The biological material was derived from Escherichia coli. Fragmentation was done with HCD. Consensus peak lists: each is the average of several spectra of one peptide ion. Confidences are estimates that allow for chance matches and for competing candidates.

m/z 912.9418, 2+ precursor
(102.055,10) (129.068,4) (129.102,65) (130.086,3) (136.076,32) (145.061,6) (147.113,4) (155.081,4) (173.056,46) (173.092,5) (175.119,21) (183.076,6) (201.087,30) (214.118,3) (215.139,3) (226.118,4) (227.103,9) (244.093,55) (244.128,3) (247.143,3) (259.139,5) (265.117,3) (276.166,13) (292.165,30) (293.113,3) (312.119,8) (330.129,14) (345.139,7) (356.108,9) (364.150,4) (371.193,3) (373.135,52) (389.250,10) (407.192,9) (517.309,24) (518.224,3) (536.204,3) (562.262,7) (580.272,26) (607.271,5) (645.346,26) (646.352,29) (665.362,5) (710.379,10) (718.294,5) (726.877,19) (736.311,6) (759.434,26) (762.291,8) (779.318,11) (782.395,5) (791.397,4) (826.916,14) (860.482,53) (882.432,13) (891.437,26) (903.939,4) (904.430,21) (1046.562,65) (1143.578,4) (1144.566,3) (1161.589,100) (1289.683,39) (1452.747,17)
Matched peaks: {"immonium E": 102.055, "immonium Y": 136.076, "a1": 145.061, "b1": 173.056, "int(AE-CO)": 173.092, "y1": 175.119, "int(AE-H2O)": 183.076, "int(AE)": 201.087, "int(TI)": 215.139, "b2": 244.093, "int(KD)": 244.128, "y2-NH3": 259.139, "int(EY-CO)": 265.117, "y2": 276.166, "int(YK)": 292.165, "int(EY)": 293.113, "a3": 345.139, "int(AEY)": 364.150, "int(IEQ)": 371.193, "b3": 373.135, "y3": 389.250, "int(YKD)": 407.192, "y4": 517.309, "y10++": 645.346, "y5": 646.352, "y11++": 726.877, "y6": 759.434, "b6-NH3": 762.291, "b6": 779.318, "y12-H2O++": 782.395, "y12++": 791.397, "y13++": 826.916, "y7": 860.482, "parent-H2O++": 903.939, "parent-NH3++": 904.430, "y8": 1046.562, "y9-H2O": 1143.578, "y9-NH3": 1144.566, "y9": 1161.589, "y10": 1289.683, "y11": 1452.747}
First choice: [Carbamyl]-EAEYKDWTIEQITR
Confidence: confident, 99%
PTMs: carbamylation on the N-terminus; Molecular formula: C80H121N21O28; Bond coverage: 13 of 13; From protein: Tryptophanase (tnaA, P0A853); Organism: Escherichia coli; Residues the ladder does not order: none